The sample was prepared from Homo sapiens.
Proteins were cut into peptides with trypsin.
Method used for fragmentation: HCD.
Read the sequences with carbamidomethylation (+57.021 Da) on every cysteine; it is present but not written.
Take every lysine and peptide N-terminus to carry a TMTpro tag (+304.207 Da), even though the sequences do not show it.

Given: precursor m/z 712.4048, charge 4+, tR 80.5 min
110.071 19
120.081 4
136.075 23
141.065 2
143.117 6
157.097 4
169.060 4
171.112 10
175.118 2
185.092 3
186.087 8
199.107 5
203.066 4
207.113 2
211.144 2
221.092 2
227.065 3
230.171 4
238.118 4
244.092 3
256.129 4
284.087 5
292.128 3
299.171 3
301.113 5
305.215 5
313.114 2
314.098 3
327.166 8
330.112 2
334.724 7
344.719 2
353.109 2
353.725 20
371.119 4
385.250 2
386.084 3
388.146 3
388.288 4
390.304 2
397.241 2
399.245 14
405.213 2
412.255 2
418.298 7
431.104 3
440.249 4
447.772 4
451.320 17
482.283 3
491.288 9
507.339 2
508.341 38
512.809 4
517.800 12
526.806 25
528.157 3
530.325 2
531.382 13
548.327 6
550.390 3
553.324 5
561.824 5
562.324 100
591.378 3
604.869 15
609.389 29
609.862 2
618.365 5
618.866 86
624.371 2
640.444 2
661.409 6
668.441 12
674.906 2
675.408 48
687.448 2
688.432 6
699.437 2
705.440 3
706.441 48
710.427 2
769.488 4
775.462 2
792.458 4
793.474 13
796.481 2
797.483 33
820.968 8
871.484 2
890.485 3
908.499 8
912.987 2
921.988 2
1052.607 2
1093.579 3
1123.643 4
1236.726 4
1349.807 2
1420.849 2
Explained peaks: {"451.320": "y1 +K", "508.341": "y2 +G", "609.389": "y3 +T", "706.441": "y4 +P", "353.725": "y4++", "793.474": "y5 +S", "397.241": "y5++", "908.499": "y6 +D", "1093.579": "y8 +GQ", "418.298": "b1 +L", "531.382": "b2 +I", "668.441": "b3 +H", "334.724": "b3++", "797.483": "b4 +E", "399.245": "b4++", "447.772": "b5++ +P", "491.288": "b6++ +S", "1052.607": "b7 +A", "526.806": "b7++", "1123.643": "b8 +A", "562.324": "b8++", "1236.726": "b9 +L", "618.866": "b9++", "1349.807": "b10 +L", "675.408": "b10++", "1420.849": "b11 +A", "792.458": "b12++ +Y", "820.968": "b13++ +G", "591.378": "y3-H2O", "688.432": "y4-H2O", "344.719": "y4-H2O++", "775.462": "y5-H2O", "890.485": "y6-H2O", "482.283": "b6-H2O++", "517.800": "b7-H2O++", "553.324": "b8-H2O++", "609.862": "b9-H2O++", "390.304": "a1", "640.444": "a3", "769.488": "a4", "143.117": "int. GI-CO", "157.097": "int. PS-CO", "171.112": "int. GI", "185.092": "int. PS", "186.087": "int. GQ", "199.107": "int. PT", "203.066": "int. DS", "221.092": "int. YG", "238.118": "int. PSA-H2O", "244.092": "int. QD", "256.129": "int. PSA", "292.128": "int. AYG", "299.171": "int. IGQ", "301.113": "int. GQD", "327.166": "int. PSAA", "388.146": "int. GQDS", "405.213": "int. LAYG", "440.249": "int. PSAAL", "110.071": "immonium H", "136.075": "immonium Y", "305.215": "whole tag"}
Rank 1: LIHEPSAALLAYGIGQDSPTGK (firm)
Mass error: +2.3 ppm
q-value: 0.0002
Protein's organism: Homo sapiens
Neutral mass: 2845.590 Da
Stretches of unproven order: G15-Q16